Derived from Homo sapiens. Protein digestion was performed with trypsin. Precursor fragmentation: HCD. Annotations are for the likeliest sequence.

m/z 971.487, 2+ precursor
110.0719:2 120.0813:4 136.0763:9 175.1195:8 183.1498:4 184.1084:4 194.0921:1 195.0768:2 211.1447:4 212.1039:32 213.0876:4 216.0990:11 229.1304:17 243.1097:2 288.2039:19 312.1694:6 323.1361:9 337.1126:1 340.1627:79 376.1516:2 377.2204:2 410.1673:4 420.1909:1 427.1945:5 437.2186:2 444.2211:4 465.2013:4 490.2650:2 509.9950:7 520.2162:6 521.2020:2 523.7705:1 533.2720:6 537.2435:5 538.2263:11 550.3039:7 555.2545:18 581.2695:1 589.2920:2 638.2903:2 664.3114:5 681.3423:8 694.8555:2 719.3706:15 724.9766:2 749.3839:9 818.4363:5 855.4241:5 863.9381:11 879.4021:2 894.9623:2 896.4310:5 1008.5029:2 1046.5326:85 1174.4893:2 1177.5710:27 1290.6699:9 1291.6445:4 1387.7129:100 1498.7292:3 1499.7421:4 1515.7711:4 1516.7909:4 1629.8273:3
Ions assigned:
ion	m/z
y1	175.1195
y2	288.2039
y4	490.2650
y6	719.3706
y7	818.4363
y9	1046.5326
y9(2+)	523.7705
y10	1177.5710
y10(2+)	589.2920
y11	1290.6699
y12	1387.7129
y13	1515.7711
y14	1629.8273
y15(2+)	863.9381
b2	216.0990
b4	427.1945
b5	555.2545
b8	896.4310
y13-H2O(2+)	749.3839
y15-NH3(2+)	855.4241
b4-NH3	410.1673
b5-H2O	537.2435
b5-NH3	538.2263
b8-NH3	879.4021
int. PI-CO	183.1498
int. NP-CO	184.1084
int. PI	211.1447
int. NP	212.1039
int. NQ	243.1097
int. PNQ	340.1627
int. PNQP	437.2186
int. PNQPI	550.3039
int. PNQPIM	681.3423
Interpretation: TNPNQPIMPMVTQSDLR
Confidence: 0.99
Alternatives: n/a
Elemental formula: C81H136N24O27S2
Intensity explained: 81%
Cleavages seen: 12 of 16
Taxon: Homo sapiens
Stretches of unproven order: T1-N2, P9-M10, T12-Q13, S14-D15